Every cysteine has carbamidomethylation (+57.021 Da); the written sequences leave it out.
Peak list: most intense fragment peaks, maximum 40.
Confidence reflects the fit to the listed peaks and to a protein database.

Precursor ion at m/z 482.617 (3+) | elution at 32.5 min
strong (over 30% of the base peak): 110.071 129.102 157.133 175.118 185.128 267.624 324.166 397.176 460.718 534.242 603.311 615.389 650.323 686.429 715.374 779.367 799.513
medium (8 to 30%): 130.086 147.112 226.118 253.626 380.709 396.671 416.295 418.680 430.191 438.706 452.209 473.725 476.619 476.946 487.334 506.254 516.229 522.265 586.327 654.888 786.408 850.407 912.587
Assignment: HSTAHLLAQAIKR (0.99)
Elemental formula: C63H108N22O17
Intensity explained: 55%
Bonds covered: 8 of 12
Taxon: Bacillus atrophaeus
Order not shown by the fragments: S2-H5, I11-K12
Ion assignments: 110.071 (Imm-H), 157.133 (LA-CO internal), 175.118 (y1), 185.128 (LA internal), 267.624 (b5++), 324.166 (b6++), 380.709 (b7++), 416.295 (y3), 487.334 (y4), 516.229 (b5-H2O), 534.242 (b5), 615.389 (y5), 654.888 (y12++), 686.429 (y6), 799.513 (y7), 912.587 (y8)

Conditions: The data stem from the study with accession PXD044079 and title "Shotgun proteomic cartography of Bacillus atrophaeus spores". Taxonomy: Bacillus atrophaeus ATCC 9372. Recorded for this sample: strain: ATCC 9372; material: spores; extract: SDS-PAGE single band, trypsin digest. Digestion was done with trypsin. The experiment used Q Exactive HF as its mass spectrometer.